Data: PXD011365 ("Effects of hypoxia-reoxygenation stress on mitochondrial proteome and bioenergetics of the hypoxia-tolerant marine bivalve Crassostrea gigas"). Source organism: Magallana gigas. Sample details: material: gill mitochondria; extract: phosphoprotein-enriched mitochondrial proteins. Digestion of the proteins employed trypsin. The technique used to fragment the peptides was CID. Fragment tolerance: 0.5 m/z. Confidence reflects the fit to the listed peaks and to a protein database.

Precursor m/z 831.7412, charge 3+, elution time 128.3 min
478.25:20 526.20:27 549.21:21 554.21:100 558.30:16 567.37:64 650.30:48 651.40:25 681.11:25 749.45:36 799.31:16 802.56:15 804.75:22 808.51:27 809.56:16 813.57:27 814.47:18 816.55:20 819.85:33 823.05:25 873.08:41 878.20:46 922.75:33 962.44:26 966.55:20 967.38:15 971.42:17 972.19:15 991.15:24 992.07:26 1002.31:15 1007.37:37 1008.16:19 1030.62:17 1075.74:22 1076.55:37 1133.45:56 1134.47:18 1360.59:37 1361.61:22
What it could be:
#1 VELGIPHELWDAPSAEVTDMQR: 90%
Modified residues: none | Formula: C109H169N29O36S | Monoisotopic mass: 2492.2006 Da | Error: +0.5 ppm | Intensity explained: 48% | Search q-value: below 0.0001 | Order not shown by the fragments: V1-L3, G4-A12, P13-A15, M20-R22
Assignments: 549.21 [y4], 567.37 [y10++], 650.30 [y5], 651.40 [y5 13C], 681.11 [b12++], 749.45 [y6], 808.51 [b15++], 873.08 [b16++], 878.20 [y7], 922.75 [b17++], 1030.62 [b19++], 1076.55 [y19++], 1133.45 [y10], 1134.47 [y10 13C], 1360.59 [b12], 1361.61 [b12 13C]